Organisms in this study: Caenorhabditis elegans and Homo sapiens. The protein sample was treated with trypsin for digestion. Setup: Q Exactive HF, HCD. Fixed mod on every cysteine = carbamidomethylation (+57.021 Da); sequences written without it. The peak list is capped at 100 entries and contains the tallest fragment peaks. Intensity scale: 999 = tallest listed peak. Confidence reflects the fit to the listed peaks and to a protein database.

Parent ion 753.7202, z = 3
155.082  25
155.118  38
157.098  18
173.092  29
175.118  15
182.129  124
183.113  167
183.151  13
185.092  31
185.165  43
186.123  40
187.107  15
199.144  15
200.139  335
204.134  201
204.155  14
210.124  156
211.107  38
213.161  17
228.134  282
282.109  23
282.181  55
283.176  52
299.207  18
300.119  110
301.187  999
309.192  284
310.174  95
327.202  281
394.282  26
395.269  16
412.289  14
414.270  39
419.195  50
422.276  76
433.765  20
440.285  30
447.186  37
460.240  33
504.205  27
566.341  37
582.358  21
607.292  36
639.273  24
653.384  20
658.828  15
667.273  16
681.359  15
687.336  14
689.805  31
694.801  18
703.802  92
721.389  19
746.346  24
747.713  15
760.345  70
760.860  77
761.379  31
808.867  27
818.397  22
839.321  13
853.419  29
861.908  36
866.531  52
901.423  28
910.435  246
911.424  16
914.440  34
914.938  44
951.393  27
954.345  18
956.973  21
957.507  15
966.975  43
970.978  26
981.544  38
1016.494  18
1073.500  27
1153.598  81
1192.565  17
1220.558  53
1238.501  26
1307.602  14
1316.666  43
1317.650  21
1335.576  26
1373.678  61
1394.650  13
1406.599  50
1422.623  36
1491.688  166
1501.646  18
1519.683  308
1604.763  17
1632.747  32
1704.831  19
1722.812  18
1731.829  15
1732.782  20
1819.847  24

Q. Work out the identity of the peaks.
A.
204.134: y(2) +GK
301.187: y(3) +P
414.270: y(4) +I
582.358: y(6) +PA
866.531: y(9) +GRA
433.765: y(9)++
981.544: y(10) +D
1153.598: y(12) +GD
1316.666: y(13) +Y
658.828: y(13)++
1373.678: y(14) +G
687.336: y(14)++
818.397: y(16)++ +DF
1722.812: y(17) +S
861.908: y(17)++
1819.847: y(18) +P
910.435: y(18)++
966.975: y(19)++ +I
1016.494: y(20)++ +V
228.134: b(2) +QV
327.202: b(3) +V
440.285: b(4) +I
186.123: y(2)-H2O
187.107: y(2)-NH3
283.176: y(6)-NH3++
901.423: y(18)-H2O++
210.124: b(2)-H2O
211.107: b(2)-NH3
309.192: b(3)-H2O
310.174: b(3)-NH3
422.276: b(4)-H2O
721.389: b(7)-H2O
914.440: b(18)-H2O++
914.938: b(18)-NH3++
970.978: b(19)-H2O++
200.139: a(2)
299.207: a(3)
412.289: a(4)
747.713: precursor-H2O+++
155.082: int(PG)
157.098: int(PS-CO)
185.092: int(PS)
185.165: int(VI-CO)
199.144: int(VV)
213.161: int(VI)
282.109: int(PSD-H2O)
282.181: int(PAI)
300.119: int(PSD)
447.186: int(PSDF)
504.205: int(PSDFG)
667.273: int(PSDFGY)

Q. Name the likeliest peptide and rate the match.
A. QVVIPSDFGYGDDGRAPAIPGK 0.99

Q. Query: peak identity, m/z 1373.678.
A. Peak m/z 1373.678 -> y(14): the last 14 residues (GYGDDGRAPAIPGK), charge 1+.